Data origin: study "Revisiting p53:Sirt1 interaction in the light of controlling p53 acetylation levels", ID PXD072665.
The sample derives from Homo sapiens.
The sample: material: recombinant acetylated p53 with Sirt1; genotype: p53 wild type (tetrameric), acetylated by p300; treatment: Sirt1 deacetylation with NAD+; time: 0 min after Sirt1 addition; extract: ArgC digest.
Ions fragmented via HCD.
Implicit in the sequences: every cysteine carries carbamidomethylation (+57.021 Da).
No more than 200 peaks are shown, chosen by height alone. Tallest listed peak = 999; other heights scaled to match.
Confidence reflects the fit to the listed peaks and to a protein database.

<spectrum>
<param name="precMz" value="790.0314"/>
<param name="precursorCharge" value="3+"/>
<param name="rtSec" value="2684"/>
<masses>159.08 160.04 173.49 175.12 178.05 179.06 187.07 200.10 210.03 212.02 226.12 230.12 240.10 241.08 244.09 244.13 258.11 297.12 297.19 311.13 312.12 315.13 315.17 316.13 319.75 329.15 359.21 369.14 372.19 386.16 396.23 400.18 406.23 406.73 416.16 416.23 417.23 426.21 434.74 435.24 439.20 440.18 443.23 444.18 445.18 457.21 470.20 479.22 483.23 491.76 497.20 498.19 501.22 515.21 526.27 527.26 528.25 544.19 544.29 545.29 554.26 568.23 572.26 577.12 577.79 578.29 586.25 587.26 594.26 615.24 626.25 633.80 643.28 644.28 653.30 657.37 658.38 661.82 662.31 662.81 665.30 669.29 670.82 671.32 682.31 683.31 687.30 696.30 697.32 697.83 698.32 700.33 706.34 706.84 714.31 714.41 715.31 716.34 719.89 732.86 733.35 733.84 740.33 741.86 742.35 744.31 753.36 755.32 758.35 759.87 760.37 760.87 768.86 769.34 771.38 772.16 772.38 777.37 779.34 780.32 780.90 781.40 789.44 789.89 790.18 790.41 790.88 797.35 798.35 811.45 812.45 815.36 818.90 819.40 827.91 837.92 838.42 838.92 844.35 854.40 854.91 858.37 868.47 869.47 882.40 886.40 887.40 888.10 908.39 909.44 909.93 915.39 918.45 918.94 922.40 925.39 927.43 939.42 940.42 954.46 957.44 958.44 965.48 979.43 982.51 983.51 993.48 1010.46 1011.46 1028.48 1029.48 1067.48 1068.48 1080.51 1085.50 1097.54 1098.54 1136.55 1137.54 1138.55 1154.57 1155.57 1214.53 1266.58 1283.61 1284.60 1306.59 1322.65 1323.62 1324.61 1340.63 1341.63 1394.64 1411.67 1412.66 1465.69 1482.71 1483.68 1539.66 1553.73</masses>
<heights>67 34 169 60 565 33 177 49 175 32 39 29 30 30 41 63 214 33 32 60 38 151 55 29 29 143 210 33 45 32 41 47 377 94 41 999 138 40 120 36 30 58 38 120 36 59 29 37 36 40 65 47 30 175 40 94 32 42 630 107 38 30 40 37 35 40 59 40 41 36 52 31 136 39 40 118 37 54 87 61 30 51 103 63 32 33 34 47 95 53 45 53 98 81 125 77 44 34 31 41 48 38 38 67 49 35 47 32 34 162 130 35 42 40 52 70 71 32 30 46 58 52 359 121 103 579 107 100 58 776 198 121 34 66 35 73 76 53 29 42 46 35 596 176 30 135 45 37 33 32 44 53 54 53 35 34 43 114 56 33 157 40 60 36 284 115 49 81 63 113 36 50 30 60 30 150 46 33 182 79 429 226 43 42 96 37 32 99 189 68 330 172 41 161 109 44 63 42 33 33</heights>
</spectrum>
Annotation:
y1 +R	175.12
y3 +PS	359.21
y4 +G	416.23
y5 +Q	544.29
y6 +L	657.37
y8 +PG	811.45
y8^2	406.23
y9 +G	868.47
y9^2	434.74
y10 +N	982.51
y10^2	491.76
y11 +D	1097.54
y12 +G	1154.57
y12^2	577.79
y13 +E	1283.61
y14 +G	1340.63
y14^2	670.82
y15 +A	1411.67
y15^2	706.34
y16 +A	1482.71
y16^2	741.86
y17 +A	1553.73
y17^2	777.37
y18^2 +T	827.91
b2 +GE	187.07
b3 +Q	315.13
b4 +E	444.18
b5 +A	515.21
b6 +Q	643.28
b7 +A	714.31
b8 +T	815.36
b9 +A	886.40
b10 +A	957.44
b11 +A	1028.48
b12 +G	1085.50
b13 +E	1214.53
y4-NH3^2	200.10
y5-H2O	526.27
y5-NH3	527.26
y10-NH3	965.48
y11-NH3	1080.51
y12-H2O	1136.55
y12-NH3	1137.54
y13-NH3	1266.58
y13-NH3^2	633.80
y14-NH3	1323.62
y14-H2O^2	661.82
y14-NH3^2	662.31
y15-NH3	1394.64
y16-NH3	1465.69
y16-H2O^2	732.86
y16-NH3^2	733.35
y17-NH3^2	768.86
y18-H2O^2	818.90
y18-NH3^2	819.40
y19-H2O^2	854.40
y20-H2O^2	918.45
y21-NH3^2	954.46
b3-H2O	297.12
b5-H2O	497.20
b5-NH3	498.19
b6-NH3	626.25
b7-H2O	696.30
b8-H2O	797.35
b10-H2O	939.42
b11-H2O	1010.46
b12-H2O	1067.48
b17-H2O	1539.66
a2	159.08
internal ATA-H2O	226.12
internal EQ-CO	230.12
internal EQ-H2O	240.10
internal GEG	244.09
internal ATA	244.13
internal EQ	258.11
internal ATAA	315.17
internal QEA	329.15
internal AQAT	372.19
internal PGLQ	396.23
internal QEAQ	457.21
b3 M+1	316.13
y8^2 M+1	406.73
y4 M+1	417.23
y9^2 M+1	435.24
b4 M+1	445.18
y5 M+1	545.29
y12^2 M+1	578.29
y6 M+1	658.38
y14-NH3^2 M+1	662.81
y14^2 M+1	671.32
y15^2 M+1	706.84
b7 M+1	715.31
y16^2 M+1	742.35
b8-H2O M+1	798.35
y8 M+1	812.45
y19-H2O^2 M+1	854.91
y9 M+1	869.47
b9 M+1	887.40
b10-H2O M+1	940.42
b10 M+1	958.44
b11-H2O M+1	1011.46
b11 M+1	1029.48
b12-H2O M+1	1068.48
y11 M+1	1098.54
y12-NH3 M+1	1138.55
y12 M+1	1155.57
y14-NH3 M+1	1324.61
y14 M+1	1341.63
y15 M+1	1412.66
Interpretation: GEQEAQATAAAGEGDNGPGLQGPSR
Probability correct: 99%
Not ruled out: none in contention
Modifications: none
Chemical formula: C94H150N32O40
Calculated monoisotopic mass: 2367.0687 Da
Error: +1.5 ppm
Neutral mass: 2367.072 Da
Termini: one end was not made by the enzyme
Order not fixed by the main ion series: G1-E2, P18-G19, P23-S24